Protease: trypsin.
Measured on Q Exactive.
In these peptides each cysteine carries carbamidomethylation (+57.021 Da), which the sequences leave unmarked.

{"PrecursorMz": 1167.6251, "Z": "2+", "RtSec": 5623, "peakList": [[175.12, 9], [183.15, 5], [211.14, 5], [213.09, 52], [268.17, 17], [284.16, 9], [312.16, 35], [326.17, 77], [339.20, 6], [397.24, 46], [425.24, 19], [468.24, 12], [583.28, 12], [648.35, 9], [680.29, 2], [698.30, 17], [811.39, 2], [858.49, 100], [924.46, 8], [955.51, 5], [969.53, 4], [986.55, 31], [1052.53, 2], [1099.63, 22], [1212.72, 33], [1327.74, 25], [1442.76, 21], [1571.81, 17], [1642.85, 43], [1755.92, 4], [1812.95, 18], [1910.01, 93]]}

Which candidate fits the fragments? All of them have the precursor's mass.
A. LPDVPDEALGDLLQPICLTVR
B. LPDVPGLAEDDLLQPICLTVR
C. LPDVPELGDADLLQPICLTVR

B (LPDVPGLAEDDLLQPICLTVR). b and y ions matched to peaks: 13 for A, 17 for B and 13 for C.

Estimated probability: 99%
Ion assignments: y1 (175.12), a2 (183.15), b2 (211.14), PD internal (213.09), PGL internal (268.17), PDV internal (312.16), b3 (326.17), LQP internal (339.20), a4 (397.24), b4 (425.24), PGLAE internal (468.24), PGLAED internal (583.28), y5 (648.35), y7 (858.49), y17^2 (955.51), y8-NH3 (969.53), y8 (986.55), y9 (1099.63), y10 (1212.72), y11 (1327.74), y12 (1442.76), y13 (1571.81), y14 (1642.85), y15 (1755.92), y16 (1812.95), y17 (1910.01)